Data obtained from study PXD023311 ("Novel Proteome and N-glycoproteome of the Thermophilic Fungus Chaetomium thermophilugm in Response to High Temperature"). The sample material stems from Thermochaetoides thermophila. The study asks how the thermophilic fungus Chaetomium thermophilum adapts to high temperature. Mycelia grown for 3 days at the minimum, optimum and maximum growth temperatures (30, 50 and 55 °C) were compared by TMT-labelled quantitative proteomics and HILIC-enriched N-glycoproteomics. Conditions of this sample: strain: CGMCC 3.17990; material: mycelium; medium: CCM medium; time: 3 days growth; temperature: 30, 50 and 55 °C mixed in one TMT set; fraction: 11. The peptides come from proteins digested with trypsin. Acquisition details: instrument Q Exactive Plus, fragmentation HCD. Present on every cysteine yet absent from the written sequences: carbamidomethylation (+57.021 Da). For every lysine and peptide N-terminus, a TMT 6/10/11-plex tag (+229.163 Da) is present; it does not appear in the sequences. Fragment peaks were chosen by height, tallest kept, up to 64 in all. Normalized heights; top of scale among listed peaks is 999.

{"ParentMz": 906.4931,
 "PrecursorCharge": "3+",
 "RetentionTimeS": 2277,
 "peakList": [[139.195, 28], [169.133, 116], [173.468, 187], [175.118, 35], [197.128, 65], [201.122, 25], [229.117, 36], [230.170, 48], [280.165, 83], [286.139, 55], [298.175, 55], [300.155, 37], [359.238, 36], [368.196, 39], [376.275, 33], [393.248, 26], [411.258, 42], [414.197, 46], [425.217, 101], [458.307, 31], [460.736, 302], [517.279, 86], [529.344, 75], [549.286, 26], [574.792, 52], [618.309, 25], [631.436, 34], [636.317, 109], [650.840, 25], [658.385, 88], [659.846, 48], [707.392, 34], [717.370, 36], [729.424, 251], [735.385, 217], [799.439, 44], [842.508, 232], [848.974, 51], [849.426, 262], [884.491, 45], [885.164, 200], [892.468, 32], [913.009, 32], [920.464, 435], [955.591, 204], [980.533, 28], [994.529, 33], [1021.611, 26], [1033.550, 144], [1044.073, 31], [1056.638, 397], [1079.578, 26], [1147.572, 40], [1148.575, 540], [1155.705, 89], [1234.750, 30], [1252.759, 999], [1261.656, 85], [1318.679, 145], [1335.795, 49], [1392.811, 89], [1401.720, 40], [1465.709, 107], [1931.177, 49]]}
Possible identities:
* W[+31.9898]TSVNALDLGM[+15.9949]PVTLIAEAVLAR (highly likely, 90%)
PTMs: dioxidation on W1 and oxidation on M11; Precursor error: -3.6 ppm; Explained intensity: 81%; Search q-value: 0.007; Protein match: 6-phosphogluconate dehydrogenase, decarboxylating (CTHT_0060270, G0SEZ8); Species: Chaetomium thermophilum; Stretches of unproven order: W1-T2, L21-A22
Marked peaks: y1 at 175.118, y3 at 359.238, y4 at 458.307, y5 at 529.344, y6 at 658.385, y7 at 729.424, y8 at 842.508, y9 at 955.591, y10 at 1056.638, y11 at 1155.705, y12 at 1252.759, b2 at 549.286, b3 at 636.317, b4 at 735.385, b5 at 849.426, b6 at 920.464, b7 at 1033.550, b8 at 1148.575, b9 at 1261.656, b10 at 1318.679, b11 at 1465.709, y12-H2O at 1234.750, y13-CH4SO at 1335.795, y14-CH4SO at 1392.811, b3-H2O at 618.309, b4-H2O at 717.370, b11-CH4SO at 1401.720, a4 at 707.392, a6 at 892.468, precursor-CH4SO+++ at 885.164, internal PV-CO at 169.133, internal PV at 197.128, internal VT at 201.122, internal LD at 229.117, internal PVT-H2O at 280.165, internal DLG at 286.139, internal PVT at 298.175, internal ALD at 300.155, internal PVTL at 411.258, internal NALD at 414.197, intact tag at 230.170